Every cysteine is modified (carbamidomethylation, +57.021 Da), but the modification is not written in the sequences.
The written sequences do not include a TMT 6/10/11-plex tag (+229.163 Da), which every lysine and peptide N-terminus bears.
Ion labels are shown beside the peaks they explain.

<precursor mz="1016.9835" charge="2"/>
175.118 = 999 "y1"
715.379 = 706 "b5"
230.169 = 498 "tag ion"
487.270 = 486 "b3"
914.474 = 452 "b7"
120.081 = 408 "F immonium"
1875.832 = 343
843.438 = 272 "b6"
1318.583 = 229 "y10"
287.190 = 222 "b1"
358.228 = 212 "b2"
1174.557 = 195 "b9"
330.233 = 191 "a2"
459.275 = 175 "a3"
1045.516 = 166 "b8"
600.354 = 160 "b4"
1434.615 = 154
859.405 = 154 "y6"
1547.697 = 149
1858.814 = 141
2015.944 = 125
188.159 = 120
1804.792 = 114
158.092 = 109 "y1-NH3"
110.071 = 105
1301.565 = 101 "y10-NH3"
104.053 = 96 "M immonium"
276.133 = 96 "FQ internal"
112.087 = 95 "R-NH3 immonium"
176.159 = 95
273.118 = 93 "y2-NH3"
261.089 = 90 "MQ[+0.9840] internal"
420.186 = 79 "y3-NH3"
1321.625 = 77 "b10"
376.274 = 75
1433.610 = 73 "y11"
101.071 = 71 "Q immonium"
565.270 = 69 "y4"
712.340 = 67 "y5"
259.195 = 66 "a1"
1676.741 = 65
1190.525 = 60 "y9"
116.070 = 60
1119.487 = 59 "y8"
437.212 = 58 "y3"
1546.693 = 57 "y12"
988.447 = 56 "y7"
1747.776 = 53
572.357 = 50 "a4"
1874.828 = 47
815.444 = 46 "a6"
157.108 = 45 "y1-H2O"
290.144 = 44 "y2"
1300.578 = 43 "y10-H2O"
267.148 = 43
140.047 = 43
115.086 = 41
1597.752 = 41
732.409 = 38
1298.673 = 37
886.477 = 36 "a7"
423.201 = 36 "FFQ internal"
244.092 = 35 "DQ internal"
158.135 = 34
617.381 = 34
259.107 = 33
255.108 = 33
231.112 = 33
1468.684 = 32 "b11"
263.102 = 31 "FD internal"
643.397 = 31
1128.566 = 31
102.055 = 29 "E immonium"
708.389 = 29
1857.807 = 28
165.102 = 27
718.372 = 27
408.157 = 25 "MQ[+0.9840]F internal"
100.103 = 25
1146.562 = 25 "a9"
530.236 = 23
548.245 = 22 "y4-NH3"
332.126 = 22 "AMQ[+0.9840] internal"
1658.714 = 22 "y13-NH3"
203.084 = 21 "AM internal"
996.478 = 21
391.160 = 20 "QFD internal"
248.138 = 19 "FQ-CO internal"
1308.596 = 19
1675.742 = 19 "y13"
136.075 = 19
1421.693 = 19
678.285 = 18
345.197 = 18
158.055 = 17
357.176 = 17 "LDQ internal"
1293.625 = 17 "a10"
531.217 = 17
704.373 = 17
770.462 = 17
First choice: GAELDQAMQ[+0.9840]FFQFDR
Conf.: 0.99
Elemental formula: C88[13C]4H134N21[15N]O28S
Share of listed intensity explained: 76%
Cleavages seen: 14 of 14
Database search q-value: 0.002
Protein: Spectrin beta chain (NEMVEDRAFT_v1g165235, A7S1C0)
Taxon: Nematostella vectensis
Measured neutral mass: 2031.952 Da

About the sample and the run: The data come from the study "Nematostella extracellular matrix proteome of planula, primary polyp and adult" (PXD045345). The sample comes from Nematostella vectensis. Sample details: material: decellularized mesoglea (extracellular matrix). Peptides were generated by digestion with trypsin. Instrument = Q Exactive.